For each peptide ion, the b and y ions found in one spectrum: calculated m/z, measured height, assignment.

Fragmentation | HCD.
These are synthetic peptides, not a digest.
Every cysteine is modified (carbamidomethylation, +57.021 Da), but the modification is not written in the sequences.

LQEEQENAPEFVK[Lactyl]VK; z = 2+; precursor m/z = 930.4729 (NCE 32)
1618.796: 7.0 y13
1489.753: 5.9 y12
1414.649: 1.4 b12
1360.711: 4.0 y11
1315.580: 0.4 b11
1232.652: 15.3 y10
1103.609: 17.7 y9
989.567: 17.2 y8
942.416: 4.4 b8
918.529: 100.0 y7
871.379: 2.1 b7
821.477: 3.9 y6
757.336: 0.6 b6
628.294: 6.2 b5
552.308: 3.3 y9++
545.366: 20.7 y4
500.235: 13.3 b4
495.287: 1.2 y8++
459.768: 0.2 y7++
446.297: 53.9 y3
371.193: 35.0 b3
246.181: 15.0 y2
242.150: 75.8 b2
147.113: 24.4 y1

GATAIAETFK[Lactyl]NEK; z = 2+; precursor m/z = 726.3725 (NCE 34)
1323.679: 2.0 y11
1222.631: 6.9 y10
1151.594: 29.5 y9
1038.510: 100.0 y8
967.473: 33.3 y7
838.430: 28.4 y6
737.383: 16.8 y5
614.314: 0.9 b7
590.314: 22.3 y4
485.272: 2.1 b6
414.235: 5.8 b5
390.198: 25.4 y3
301.151: 35.2 b4
276.155: 2.7 y2
230.114: 26.6 b3
147.113: 6.8 y1
129.066: 3.6 b2

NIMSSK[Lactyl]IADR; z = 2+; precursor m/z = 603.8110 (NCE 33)
1092.572: 0.9 y9
979.488: 100.0 y8
848.447: 54.3 y7
761.415: 15.8 y6
733.355: 0.5 b6
674.383: 6.5 y5
546.790: 0.2 y9++
490.247: 0.9 y8++
474.267: 7.9 y4
446.207: 0.7 b4
424.727: 0.2 y7++
381.211: 0.7 y6++
361.183: 7.5 y3
359.175: 4.7 b3
337.695: 0.5 y5++
290.146: 3.0 y2
228.134: 26.3 b2
175.119: 15.5 y1

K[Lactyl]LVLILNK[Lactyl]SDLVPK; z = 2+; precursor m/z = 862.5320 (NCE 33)
1410.857: 17.8 y12
1311.788: 26.5 y11
1268.746: 4.7 b10
1198.704: 25.6 y10
1085.620: 36.7 y9
1066.687: 3.8 b8
972.536: 19.0 y8
858.493: 6.8 y7
752.528: 5.1 b6
658.377: 8.6 y6
639.444: 13.4 b5
571.345: 5.1 y5
526.360: 25.0 b4
456.318: 5.7 y4
413.276: 100.0 b3
343.234: 10.0 y3
314.207: 76.7 b2
244.166: 66.2 y2
147.113: 11.8 y1